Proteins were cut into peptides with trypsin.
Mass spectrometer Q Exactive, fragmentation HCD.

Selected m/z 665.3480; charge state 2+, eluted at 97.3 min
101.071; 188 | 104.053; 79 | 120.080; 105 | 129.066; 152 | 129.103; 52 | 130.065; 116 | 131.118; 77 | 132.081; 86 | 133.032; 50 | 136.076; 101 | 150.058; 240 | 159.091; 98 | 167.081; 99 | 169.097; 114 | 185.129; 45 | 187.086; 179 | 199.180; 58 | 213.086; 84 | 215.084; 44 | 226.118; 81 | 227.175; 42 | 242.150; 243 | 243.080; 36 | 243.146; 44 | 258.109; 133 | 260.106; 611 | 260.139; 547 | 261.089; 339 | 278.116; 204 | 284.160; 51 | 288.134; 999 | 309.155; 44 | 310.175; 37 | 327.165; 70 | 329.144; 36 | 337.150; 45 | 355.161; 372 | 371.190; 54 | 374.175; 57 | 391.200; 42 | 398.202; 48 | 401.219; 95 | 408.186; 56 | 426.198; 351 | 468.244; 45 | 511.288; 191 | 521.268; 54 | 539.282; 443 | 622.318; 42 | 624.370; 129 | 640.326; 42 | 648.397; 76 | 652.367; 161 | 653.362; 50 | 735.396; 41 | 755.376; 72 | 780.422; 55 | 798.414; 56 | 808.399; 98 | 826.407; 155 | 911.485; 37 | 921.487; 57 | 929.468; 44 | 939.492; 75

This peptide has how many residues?
12 amino acid residues.

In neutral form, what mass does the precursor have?
1328.681 Da, the result of (m/z minus 1.00728) times 2.

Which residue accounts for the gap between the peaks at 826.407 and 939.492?
A difference of 113.085 is observed; it matches leucine or isoleucine (L/I), residue mass 113.084.

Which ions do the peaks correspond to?
150.058	y1 +M
278.116	y2 +Q
391.200	y3 +L
929.468	y9
288.134	b2 +TW
401.219	b3 +L
755.376	b7
826.407	b8 +A
939.492	b9 +L
260.106	y2-H2O
261.089	y2-NH3
374.175	y3-NH3
808.399	b8-H2O
921.487	b9-H2O
260.139	a2
798.414	a8
226.118	internal PAG
258.109	internal AGE
329.144	internal AGEA
355.161	internal PAGE
371.190	internal GEAL
426.198	internal PAGEA
539.282	internal PAGEAL
101.071	Q immonium
104.053	M immonium
159.091	W immonium

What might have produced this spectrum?
TWLPAGEALLQM (99%)

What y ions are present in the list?
y1, y2, y3 and y9.

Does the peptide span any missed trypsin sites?
No site was missed.

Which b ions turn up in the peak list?
b2, b3, b7, b8 and b9.

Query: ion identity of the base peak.
m/z 288.134 is b2: the first 2 residues (TW), charge 1+.